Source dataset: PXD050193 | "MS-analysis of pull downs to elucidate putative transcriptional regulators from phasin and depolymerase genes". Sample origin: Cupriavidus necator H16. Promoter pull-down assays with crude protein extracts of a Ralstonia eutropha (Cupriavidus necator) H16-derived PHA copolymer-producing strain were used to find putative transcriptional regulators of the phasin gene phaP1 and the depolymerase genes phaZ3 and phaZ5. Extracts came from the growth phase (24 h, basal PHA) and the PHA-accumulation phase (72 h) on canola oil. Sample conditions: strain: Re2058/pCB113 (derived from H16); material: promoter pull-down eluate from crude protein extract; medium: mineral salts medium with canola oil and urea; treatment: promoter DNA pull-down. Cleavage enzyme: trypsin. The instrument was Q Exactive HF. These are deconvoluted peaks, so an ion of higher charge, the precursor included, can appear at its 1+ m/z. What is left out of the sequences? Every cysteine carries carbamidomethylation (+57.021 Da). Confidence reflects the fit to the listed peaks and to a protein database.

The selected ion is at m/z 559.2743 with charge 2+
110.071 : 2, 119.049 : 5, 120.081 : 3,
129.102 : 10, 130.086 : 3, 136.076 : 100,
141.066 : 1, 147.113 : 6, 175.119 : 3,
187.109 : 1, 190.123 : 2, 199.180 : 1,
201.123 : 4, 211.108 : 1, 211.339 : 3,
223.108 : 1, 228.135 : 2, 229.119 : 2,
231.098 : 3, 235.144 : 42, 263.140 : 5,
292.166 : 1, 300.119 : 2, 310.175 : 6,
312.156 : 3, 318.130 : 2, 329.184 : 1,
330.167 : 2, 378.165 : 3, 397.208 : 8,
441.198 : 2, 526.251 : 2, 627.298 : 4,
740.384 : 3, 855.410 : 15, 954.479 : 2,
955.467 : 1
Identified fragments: y1 +K at 147.11 | y2 +Y at 310.18 | y3 +S at 397.21 | y4 +E at 526.25 | y5 +T at 627.30 | y6 +L at 740.38 | y7 +D at 855.41 | y8 +V at 954.48 | b2 +YV at 263.14 | b3 +D at 378.17 | y1-H2O at 129.10 | y1-NH3 at 130.09 | y2-H2O at 292.17 | a2 at 235.14 | internal-DL-CO at 201.12 | internal-DL at 229.12 | internal-TE at 231.10 | internal-TES-H2O at 300.12 | internal-DLT-H2O at 312.16 | internal-TES at 318.13 | internal-DLT at 330.17 | Imm-Y at 136.08
Ranking:
  YVDLTESYK, 99%
PTMs: none
Formula: C51H76N10O18
Matched intensity: 88%